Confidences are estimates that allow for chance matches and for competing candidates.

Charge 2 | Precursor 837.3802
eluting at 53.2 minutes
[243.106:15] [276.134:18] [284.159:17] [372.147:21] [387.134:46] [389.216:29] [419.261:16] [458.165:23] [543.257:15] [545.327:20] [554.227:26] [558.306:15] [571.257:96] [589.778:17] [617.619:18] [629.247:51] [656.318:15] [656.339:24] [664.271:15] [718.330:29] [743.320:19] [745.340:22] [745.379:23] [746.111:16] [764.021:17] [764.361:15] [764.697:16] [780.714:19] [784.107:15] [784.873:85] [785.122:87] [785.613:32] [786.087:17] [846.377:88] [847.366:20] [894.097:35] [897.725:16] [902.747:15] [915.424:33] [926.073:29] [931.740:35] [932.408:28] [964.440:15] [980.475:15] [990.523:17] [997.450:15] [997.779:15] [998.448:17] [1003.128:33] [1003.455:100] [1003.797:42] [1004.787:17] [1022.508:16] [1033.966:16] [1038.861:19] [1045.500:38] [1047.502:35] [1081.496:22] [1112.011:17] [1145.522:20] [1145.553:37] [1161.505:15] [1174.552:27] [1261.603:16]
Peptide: [Carbamidomethyl]-ANEQEPC[Carbamidomethyl]GWWLAR [30%]
Matched peaks: 629.247: b5, 1045.500: y8, 1174.552: y9, 372.147: b3, 545.327: y4, 243.106: b2

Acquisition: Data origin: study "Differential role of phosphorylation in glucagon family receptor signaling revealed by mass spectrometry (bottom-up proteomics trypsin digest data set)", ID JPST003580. The sample is from Homo sapiens. Sample details: strain: FreeStyle 293-F; material: cells; treatment: biotinylated GCGR antagonist; dose: 1 µM; time: 10 min. Digestion protease: trypsin.